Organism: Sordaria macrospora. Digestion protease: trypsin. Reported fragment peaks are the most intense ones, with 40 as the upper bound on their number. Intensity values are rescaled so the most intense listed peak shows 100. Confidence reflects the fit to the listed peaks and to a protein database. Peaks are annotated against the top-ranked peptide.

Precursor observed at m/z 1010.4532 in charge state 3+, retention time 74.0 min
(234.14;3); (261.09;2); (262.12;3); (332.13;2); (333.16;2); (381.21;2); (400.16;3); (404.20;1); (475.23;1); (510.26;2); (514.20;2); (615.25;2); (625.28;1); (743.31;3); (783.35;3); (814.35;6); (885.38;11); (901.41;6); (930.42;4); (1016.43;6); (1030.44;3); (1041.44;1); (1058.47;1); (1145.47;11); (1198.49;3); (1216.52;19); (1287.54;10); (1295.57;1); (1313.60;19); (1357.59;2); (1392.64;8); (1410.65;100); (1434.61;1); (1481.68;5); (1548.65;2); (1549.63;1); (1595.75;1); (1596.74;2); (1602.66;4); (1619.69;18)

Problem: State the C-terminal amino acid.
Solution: That is lysine (K).

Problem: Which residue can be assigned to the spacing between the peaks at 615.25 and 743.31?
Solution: The separation is 128.06, consistent with glutamine (Q) at residue mass 128.06.

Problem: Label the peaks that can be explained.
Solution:
y13 1410.65
b11 1216.52
y12 1313.60
b15 1619.69
b10 1145.47
b8 885.38
b12 1287.54
y13-H2O 1392.64
b7 814.35
b9 1016.43
y14 1481.68
y8 930.42
b15-NH3 1602.66
b6 743.31
b11-H2O 1198.49
internal-FN 262.12
y7 783.35
b3 400.16
y2 234.14
internal-AFN 333.16
internal-AME 332.13
b14 1548.65
b5 615.25
y4 510.26
b4 514.20
internal-ME 261.09
y3 381.21
y9-NH3 1041.44
y12-H2O 1295.57
y5 625.28
y9 1058.47
b13 1434.61
y15 1595.75

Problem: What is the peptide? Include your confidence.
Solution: DFHNTQAAMEAAFNAPPGTQFSADEFSK, secure

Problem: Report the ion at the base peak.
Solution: m/z 1410.65 is y13: the last 13 residues (PPGTQFSADEFSK), charge 1+.

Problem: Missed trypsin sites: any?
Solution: No missed sites.